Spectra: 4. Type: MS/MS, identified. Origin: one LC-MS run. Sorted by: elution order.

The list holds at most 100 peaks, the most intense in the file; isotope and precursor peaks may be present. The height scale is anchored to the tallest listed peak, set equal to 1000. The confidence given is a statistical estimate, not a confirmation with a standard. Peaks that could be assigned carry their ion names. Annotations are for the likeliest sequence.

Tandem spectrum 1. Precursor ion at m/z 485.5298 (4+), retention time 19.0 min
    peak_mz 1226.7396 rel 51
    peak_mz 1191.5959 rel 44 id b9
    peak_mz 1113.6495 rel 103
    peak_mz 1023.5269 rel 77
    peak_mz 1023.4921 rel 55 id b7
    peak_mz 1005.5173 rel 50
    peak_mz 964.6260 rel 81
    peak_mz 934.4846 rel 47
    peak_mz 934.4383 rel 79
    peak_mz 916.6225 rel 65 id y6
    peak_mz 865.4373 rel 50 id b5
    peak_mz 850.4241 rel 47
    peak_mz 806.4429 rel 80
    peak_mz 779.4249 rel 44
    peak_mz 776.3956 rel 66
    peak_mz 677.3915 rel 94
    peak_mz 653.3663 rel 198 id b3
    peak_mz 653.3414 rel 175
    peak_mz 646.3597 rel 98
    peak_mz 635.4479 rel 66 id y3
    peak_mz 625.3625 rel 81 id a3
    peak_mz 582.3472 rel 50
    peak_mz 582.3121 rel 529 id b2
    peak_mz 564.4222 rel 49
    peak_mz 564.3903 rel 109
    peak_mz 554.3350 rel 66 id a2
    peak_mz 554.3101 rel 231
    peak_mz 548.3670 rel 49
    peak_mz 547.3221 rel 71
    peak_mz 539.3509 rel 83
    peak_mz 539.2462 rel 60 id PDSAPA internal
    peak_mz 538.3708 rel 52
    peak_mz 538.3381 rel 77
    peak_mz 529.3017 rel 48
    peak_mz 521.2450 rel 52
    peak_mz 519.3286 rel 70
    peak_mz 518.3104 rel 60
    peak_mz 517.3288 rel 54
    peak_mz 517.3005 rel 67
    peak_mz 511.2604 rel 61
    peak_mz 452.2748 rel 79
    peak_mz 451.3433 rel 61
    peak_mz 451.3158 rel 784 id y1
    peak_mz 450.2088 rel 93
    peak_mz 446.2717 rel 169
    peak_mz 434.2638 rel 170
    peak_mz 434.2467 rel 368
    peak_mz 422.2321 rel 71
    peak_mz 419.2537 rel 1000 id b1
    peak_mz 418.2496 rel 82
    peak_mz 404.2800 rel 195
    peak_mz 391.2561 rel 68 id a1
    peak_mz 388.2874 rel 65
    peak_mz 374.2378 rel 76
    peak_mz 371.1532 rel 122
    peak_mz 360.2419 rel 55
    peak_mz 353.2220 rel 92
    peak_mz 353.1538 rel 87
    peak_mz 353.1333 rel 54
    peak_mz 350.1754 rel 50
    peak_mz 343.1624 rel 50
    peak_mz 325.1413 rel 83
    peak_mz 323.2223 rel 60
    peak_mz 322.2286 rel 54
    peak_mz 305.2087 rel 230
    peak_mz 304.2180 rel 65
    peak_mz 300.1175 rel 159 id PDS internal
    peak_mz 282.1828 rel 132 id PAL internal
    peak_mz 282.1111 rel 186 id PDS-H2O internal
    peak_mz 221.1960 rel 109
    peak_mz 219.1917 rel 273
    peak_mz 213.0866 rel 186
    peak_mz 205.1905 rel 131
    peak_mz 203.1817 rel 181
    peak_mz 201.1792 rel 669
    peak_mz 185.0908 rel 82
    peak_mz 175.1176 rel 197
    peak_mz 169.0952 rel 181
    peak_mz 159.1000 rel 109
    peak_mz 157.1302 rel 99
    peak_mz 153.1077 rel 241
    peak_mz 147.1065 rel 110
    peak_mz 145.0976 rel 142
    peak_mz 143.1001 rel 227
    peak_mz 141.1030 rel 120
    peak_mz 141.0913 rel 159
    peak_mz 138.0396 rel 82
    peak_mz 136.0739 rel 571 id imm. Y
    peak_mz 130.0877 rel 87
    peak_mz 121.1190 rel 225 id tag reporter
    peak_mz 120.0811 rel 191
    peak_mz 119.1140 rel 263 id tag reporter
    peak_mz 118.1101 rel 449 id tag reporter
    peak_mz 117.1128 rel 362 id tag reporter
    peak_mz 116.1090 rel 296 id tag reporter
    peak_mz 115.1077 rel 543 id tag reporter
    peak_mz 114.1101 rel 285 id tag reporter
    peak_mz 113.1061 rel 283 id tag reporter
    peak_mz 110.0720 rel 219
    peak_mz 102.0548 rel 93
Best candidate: (+304.21)-NYAPDSAPALAIK(+304.21) (confident, 99%)
Chemical formula: C74[13C]14H143N21[15N]2O25; Mass error: -6.9 ppm; Observed mass: 1938.090 Da

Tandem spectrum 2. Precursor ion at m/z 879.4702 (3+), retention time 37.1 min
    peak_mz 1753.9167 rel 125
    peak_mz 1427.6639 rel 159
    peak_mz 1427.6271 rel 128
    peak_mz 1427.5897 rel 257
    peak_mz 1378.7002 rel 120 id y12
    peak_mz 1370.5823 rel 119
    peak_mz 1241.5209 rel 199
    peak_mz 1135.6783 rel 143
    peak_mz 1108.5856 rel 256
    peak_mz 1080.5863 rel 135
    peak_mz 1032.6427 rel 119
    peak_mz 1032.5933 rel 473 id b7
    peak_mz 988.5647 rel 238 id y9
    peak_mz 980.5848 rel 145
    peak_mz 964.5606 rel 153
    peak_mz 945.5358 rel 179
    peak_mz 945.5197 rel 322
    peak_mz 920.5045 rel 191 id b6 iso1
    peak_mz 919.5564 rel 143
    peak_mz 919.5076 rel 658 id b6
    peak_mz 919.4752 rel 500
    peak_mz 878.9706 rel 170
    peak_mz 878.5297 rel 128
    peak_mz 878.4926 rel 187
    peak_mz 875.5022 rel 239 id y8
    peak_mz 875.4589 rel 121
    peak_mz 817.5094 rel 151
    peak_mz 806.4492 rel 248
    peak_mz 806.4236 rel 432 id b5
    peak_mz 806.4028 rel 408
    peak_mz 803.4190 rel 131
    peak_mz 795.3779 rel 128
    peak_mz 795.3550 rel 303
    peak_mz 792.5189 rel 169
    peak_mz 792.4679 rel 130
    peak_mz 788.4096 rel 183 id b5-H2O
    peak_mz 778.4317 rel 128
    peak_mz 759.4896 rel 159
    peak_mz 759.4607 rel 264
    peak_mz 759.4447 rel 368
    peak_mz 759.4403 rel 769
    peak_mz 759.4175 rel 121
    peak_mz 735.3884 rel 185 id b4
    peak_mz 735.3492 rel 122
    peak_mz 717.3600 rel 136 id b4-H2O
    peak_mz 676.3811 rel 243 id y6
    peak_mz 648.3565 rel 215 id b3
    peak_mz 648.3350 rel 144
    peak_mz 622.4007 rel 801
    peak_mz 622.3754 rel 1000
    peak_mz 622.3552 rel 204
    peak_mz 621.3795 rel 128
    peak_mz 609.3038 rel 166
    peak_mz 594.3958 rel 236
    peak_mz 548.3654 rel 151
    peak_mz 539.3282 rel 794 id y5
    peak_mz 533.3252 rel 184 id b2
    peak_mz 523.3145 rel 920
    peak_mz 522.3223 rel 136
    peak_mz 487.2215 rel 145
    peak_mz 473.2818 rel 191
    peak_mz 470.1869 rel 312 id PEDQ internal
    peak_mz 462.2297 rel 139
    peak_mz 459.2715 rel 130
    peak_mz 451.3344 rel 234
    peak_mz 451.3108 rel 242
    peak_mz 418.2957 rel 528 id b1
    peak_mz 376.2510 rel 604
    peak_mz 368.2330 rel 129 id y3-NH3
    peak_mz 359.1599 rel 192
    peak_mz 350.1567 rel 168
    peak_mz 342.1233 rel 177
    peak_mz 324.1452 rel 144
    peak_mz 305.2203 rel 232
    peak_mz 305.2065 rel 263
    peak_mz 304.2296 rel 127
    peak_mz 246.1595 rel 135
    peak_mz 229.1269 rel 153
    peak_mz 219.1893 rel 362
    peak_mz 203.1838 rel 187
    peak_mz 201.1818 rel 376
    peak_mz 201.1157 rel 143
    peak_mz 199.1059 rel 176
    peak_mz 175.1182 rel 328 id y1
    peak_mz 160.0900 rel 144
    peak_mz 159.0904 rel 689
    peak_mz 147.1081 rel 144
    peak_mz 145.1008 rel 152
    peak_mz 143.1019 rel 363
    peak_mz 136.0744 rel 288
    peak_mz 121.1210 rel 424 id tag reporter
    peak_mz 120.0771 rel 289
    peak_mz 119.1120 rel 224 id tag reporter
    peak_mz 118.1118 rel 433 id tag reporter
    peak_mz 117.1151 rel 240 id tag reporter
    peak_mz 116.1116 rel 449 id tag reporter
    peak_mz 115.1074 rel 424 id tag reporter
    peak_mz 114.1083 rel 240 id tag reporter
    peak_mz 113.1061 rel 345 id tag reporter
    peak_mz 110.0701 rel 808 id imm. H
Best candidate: (+304.21)-LDDSALIPEDQFLAQHPGPLR (confident, 99%)
Chemical formula: C111[13C]7H186N31[15N]O36; Mass error: -0.9 ppm; Observed mass: 2635.389 Da
Another precursor seems to contribute: (+304.21)-AFVHWYVGEGMEEGEFSEAR [z=3] - y4 462.2297, b2 523.3145, y5 609.3038, b4 759.4447, b5 945.5197, b6 1108.5856

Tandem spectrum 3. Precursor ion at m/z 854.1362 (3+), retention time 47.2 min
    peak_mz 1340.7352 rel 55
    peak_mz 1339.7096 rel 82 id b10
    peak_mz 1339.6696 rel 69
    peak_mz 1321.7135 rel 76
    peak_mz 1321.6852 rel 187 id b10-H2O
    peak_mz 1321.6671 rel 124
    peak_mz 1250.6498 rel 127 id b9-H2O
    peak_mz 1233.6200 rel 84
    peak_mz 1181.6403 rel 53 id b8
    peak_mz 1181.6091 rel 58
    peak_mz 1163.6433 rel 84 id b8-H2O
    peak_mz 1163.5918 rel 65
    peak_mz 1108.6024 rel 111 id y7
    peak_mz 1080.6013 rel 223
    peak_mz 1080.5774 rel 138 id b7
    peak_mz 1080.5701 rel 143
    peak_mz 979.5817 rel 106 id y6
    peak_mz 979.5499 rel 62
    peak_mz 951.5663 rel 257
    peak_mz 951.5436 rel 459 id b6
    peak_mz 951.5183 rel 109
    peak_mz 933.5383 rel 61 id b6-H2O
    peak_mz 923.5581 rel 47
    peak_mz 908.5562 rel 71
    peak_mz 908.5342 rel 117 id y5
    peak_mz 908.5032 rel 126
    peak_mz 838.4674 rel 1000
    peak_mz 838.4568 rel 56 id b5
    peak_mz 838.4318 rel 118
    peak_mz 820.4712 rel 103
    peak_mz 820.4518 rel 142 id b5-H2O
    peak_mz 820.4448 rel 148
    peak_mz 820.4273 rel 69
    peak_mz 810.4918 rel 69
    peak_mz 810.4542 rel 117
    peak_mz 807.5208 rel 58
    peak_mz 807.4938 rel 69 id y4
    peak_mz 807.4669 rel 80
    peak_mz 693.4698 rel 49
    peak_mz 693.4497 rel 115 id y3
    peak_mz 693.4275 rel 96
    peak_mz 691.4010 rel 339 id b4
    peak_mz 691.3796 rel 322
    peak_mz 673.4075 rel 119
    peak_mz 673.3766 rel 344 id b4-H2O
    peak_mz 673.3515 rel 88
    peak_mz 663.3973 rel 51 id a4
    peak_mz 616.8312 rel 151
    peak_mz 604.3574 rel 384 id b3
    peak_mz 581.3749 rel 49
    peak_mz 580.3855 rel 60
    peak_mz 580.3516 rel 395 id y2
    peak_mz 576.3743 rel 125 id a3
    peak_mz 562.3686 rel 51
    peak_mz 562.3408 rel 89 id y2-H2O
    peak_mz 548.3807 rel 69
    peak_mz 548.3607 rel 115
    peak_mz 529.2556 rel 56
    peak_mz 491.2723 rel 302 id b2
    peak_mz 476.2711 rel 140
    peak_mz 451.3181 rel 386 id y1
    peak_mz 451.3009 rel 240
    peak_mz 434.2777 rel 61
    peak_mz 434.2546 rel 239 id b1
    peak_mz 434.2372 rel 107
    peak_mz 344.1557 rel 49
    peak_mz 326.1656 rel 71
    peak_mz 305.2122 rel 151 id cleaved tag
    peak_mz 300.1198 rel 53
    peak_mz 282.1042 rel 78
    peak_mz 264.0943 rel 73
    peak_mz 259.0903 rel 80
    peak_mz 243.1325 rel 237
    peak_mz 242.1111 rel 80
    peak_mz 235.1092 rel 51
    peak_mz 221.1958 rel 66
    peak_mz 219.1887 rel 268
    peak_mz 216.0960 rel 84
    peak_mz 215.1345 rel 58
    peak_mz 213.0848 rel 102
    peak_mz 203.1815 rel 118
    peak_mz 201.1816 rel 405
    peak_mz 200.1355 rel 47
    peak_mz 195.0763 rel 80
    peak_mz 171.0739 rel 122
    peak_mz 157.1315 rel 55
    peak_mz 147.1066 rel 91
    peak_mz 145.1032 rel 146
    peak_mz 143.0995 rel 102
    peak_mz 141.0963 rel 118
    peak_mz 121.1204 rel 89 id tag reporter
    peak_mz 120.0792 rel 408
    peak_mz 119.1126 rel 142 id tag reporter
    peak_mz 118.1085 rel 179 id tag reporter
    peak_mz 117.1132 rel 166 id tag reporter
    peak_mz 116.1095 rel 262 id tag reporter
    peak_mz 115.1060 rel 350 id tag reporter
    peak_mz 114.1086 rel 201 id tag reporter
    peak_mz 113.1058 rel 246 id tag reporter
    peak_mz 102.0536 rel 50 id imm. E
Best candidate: (+304.21)-EGLSFLETSALEATNIEK(+304.21) (confident, 99%)
Chemical formula: C99[13C]14H186N26[15N]2O38; Mass error: -1.0 ppm; Observed mass: 2559.387 Da

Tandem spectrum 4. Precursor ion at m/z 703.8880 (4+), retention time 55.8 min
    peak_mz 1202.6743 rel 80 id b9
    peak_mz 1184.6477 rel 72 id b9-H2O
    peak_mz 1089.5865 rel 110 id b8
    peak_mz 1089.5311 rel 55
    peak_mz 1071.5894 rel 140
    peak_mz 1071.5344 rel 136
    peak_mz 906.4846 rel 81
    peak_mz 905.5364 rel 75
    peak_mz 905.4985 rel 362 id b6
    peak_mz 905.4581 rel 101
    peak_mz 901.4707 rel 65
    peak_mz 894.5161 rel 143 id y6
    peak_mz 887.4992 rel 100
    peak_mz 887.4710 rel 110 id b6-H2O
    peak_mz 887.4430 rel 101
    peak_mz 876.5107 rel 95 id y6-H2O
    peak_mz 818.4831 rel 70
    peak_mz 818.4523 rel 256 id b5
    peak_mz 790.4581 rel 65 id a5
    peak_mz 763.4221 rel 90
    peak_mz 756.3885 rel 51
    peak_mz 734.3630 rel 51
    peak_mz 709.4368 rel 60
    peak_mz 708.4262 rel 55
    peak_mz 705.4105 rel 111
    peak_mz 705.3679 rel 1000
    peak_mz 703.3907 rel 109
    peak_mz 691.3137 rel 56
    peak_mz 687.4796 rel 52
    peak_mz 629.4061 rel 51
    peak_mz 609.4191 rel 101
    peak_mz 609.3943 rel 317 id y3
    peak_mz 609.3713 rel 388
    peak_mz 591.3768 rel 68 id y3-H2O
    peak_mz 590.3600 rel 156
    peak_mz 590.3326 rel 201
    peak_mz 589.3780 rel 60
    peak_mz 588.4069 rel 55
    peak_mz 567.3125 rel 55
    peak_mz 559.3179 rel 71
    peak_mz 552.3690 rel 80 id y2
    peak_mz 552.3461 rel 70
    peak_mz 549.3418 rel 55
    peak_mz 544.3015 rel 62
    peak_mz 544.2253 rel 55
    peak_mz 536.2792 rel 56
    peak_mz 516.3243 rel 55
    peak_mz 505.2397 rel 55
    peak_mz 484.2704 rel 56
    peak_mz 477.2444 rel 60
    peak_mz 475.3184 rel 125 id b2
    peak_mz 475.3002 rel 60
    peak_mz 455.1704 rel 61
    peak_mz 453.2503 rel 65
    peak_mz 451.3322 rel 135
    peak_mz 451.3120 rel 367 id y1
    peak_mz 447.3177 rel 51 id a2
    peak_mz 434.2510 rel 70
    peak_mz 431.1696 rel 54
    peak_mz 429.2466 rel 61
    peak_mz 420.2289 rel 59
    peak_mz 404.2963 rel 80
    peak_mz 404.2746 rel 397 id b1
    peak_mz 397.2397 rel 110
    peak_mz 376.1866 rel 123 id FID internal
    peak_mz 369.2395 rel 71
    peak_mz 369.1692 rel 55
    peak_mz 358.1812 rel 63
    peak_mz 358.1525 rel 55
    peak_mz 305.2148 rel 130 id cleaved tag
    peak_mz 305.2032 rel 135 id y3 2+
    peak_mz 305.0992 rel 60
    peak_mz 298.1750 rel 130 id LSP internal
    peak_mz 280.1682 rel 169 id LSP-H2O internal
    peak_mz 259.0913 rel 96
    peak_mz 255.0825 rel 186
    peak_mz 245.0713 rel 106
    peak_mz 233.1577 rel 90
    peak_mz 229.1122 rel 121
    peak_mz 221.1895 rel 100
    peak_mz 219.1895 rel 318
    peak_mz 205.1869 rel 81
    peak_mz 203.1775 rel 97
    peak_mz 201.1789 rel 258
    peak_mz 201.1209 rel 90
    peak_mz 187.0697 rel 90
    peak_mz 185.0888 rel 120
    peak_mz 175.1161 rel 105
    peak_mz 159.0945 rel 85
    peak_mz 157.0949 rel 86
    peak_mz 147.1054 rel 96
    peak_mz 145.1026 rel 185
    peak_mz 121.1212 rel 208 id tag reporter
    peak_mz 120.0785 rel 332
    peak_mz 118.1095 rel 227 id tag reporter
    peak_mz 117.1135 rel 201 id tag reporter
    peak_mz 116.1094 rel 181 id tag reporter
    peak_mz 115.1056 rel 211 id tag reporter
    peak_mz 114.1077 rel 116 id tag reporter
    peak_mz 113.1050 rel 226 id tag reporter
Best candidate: (+304.21)-VADDLSPSIVFIDEIDAVGTK(+304.21) (confident, 99%)
Chemical formula: C112[13C]14H206N28[15N]2O41; Mass error: -4.9 ppm; Observed mass: 2811.523 Da

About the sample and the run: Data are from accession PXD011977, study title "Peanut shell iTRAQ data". Taxon: Arachis hypogaea. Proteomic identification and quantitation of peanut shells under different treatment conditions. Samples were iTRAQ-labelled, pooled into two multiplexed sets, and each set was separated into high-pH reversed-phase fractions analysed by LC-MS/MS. Protein digestion was performed with trypsin. MS instrument: TripleTOF 5600.